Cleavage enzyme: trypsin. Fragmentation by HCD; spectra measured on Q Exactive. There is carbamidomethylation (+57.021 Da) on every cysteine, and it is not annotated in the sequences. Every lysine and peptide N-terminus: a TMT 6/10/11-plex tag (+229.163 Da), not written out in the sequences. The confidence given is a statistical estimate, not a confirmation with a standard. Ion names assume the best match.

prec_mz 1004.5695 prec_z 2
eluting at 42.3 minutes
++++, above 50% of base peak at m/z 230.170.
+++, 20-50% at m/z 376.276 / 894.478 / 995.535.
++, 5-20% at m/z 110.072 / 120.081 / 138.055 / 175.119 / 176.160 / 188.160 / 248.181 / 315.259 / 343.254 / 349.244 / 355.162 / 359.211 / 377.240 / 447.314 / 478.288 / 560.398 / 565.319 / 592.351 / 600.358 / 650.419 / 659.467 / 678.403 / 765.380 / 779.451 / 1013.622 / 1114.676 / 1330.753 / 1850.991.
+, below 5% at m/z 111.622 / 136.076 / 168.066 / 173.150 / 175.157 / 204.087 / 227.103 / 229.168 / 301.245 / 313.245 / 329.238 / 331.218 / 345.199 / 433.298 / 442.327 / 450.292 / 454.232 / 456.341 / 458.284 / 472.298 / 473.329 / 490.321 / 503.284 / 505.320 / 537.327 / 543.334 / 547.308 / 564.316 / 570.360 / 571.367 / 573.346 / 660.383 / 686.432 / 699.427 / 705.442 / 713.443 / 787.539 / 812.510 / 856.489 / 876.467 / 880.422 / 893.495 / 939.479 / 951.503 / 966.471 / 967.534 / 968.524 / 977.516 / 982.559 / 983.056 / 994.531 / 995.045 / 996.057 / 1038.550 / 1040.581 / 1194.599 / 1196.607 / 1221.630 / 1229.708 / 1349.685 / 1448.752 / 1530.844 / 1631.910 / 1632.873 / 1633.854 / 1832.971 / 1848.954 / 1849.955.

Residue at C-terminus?
K, that is, lysine.

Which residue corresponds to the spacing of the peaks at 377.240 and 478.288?
The residue mass of threonine (T) is 101.048, which matches the gap of 101.048.

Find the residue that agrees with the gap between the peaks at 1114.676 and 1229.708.
With a residue mass of 115.027, aspartate (D) matches the gap of 115.032.

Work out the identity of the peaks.
120.08 → immonium F
227.10 → int PE
230.17 → cleaved tag
349.24 → a1
355.16 → int PEQ
376.28 → y1
377.24 → b1
447.31 → y2
450.29 → a2
454.23 → int PEQV
478.29 → b2
537.33 → a3
547.31 → b3-H2O
560.40 → y3
565.32 → b3
659.47 → y4
678.40 → b4
779.45 → b5
876.47 → b6-H2O
894.48 → b6
967.53 → a7
977.52 → b7-H2O
995.54 → b7
996.06 → precursor-NH3++
1013.62 → y7
1114.68 → y8
1221.63 → b9
1229.71 → y9
1330.75 → y10
1349.69 → b10
1448.75 → b11
1631.91 → y13
1632.87 → b13

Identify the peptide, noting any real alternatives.
FTSITDTPEQVLAK, almost certain, 99%

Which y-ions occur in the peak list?
y1, y2, y3, y4, y7, y8, y9, y10 and y13.

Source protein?
Nebulin (NEB, P20929), residues 3671 to 3684.

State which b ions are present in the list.
b1, b2, b3, b4, b5, b6, b7, b9, b10, b11 and b13.

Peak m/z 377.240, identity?
Assignment for m/z 377.240: b1, i.e. the first residue (F), charge 1+.